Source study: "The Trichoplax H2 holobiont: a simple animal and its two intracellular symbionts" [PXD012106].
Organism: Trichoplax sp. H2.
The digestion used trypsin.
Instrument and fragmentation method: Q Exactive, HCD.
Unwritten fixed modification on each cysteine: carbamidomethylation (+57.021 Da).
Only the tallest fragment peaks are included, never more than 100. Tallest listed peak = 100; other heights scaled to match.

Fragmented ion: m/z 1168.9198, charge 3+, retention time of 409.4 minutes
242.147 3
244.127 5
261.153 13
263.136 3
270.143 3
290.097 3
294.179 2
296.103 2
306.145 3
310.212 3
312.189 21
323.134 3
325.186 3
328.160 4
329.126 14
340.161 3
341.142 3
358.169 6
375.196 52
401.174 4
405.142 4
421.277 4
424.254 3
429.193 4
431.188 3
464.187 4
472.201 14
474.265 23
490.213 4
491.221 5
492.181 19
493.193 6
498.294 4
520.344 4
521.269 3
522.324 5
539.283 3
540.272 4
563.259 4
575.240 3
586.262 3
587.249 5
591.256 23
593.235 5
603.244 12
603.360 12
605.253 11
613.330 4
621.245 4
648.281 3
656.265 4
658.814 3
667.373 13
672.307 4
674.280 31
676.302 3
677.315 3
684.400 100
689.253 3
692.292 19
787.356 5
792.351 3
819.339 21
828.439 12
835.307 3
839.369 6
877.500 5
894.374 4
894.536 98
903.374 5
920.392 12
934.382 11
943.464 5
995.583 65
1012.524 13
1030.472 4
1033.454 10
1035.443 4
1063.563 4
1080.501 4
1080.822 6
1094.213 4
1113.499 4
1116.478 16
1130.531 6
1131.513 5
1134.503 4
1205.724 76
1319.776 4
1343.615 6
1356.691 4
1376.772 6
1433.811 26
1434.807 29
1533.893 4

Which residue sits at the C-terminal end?
K, lysine.

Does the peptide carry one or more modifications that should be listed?
None to report.

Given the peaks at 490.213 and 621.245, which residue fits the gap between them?
The spacing comes out at 131.032. That corresponds to methionine (M), residue mass 131.040.

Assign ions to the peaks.
261.153 = y2+ +NK, 375.196 = y3+ +N, 474.265 = y4+ +V, 294.179 = y5++ +L, 684.400 = y6+ +P, 894.536 = y8+ +PL, 995.583 = y9+ +T, 498.294 = y9++, 1205.724 = y11+ +PI, 603.360 = y11++, 1319.776 = y12+ +N, 1376.772 = y13+ +G, 1433.811 = y14+ +G, 1012.524 = y19++, 490.213 = b5+, 621.245 = b6+ +M, 692.292 = b7+ +A, 920.392 = b9+ +ID, 1035.443 = b10+ +D, 1134.503 = b11+ +V, 244.127 = y2-NH3+, 358.169 = y3-NH3+, 667.373 = y6-NH3+, 877.500 = y8-NH3+, 270.143 = b3-H2O+, 472.201 = b5-H2O+, 603.244 = b6-H2O+, 674.280 = b7-H2O+, 787.356 = b8-H2O+, 1116.478 = b11-H2O+, 263.136 = YV internal, 290.097 = SSD internal, 310.212 = PLV internal, 312.189 = PIT internal, 325.186 = NPI internal, 328.160 = VNN internal, 329.126 = PAC internal, 405.142 = SDMA internal, 421.277 = PLPL internal, 424.254 = PLVN internal, 429.193 = DDVV internal, 520.344 = PLPLV internal, 522.324 = PITPL internal, 591.256 = PACYV internal, 648.281 = PACYVG internal, 1434.807 = y14+ iso1

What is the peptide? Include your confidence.
SISSDMAIDDVVFTPACYVGGNPITPLPLVNNK - 99%